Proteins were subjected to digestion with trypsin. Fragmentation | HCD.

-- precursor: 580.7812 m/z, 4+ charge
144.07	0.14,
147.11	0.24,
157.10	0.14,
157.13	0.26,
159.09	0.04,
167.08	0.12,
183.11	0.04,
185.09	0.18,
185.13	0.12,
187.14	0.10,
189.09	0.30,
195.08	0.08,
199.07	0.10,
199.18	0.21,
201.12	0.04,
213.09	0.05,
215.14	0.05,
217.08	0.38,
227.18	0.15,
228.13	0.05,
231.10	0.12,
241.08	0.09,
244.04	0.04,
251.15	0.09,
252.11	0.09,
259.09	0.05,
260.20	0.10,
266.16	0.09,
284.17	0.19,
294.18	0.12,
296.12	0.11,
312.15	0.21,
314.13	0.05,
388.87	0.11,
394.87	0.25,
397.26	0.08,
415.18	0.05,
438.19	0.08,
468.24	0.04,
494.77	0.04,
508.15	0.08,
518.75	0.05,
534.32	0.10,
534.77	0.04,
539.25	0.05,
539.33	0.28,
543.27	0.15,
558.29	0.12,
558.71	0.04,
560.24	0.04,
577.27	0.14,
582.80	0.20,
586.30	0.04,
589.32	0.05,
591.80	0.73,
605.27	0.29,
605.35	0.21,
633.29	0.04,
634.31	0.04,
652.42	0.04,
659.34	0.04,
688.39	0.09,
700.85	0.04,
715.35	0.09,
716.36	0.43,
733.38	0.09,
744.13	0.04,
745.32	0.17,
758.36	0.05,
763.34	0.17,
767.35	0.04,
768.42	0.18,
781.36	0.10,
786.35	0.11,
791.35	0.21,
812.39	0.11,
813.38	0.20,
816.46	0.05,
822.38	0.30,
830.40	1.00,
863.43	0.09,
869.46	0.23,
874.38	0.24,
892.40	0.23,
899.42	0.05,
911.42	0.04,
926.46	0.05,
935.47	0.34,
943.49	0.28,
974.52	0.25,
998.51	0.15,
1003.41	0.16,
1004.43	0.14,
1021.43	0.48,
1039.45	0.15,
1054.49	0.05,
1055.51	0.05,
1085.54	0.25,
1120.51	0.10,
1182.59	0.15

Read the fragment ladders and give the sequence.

The precursor ion at m/z 580.7812 carries charge 4+, so its neutral mass is 2319.096 Da.

Start at 19.018 (water plus a proton) and follow the y series from the C-terminus:
y1 147.11: +128.09 = K
y2 284.17: +137.06 = H
y3 397.26: +113.09 = L/I
y4 534.32: +137.06 = H
y5 605.35: +71.03 = A
y6 768.42: +163.07 = Y
y7 869.46: +101.04 = T
y8 998.51: +129.05 = E
y9 1085.54: +87.03 = S
y10 1182.59: +97.05 = P
Between the last y ion and the whole peptide (MH+): 1137.51 = an unassigned stretch

b series from the N-terminal end, starting value H+ (1.007):
b2 259.09: +258.08 = tentatively E + E
b ion 1039.45: +780.36 = an unassigned stretch

Given the precursor mass, the b ion at 1039.45 and the y ion at 1182.59 break bonds that are 99.07 apart: V

Result: <gap 258.08><gap 780.36>VPSETYAHLHK, incomplete where a mass is shown. L stands for leucine or isoleucine, which have the same mass.

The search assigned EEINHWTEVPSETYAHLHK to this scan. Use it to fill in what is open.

The gap of 258.08 is EE, calculated 258.085.
The gap of 780.36 is INHWTE, calculated 780.355.
Whole peptide: calculated 2319.092 Da, measured 2319.096.

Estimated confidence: very high
Ions assigned: y10^2 591.80, b8-H2O 1021.43, b5-H2O 605.27, y10^3 394.87, y9 1085.54, y1 147.11, y7 869.46, b7-H2O 892.40, b6-H2O 791.35, y5 605.35, y10-H2O^2 582.80, y2 284.17, y6 768.42, y8 998.51, y9^2 543.27, y10 1182.59, b8 1039.45, a2 231.10, int. PSE-H2O 296.12, y4 534.32, b9-H2O 1120.51, y2-H2O 266.16, b2-H2O 241.08, y3 397.26, int. NHW 438.19, int. PSET 415.18, b2 259.09, int. PSE 314.13, y9-NH3^2 534.77, W immonium 159.09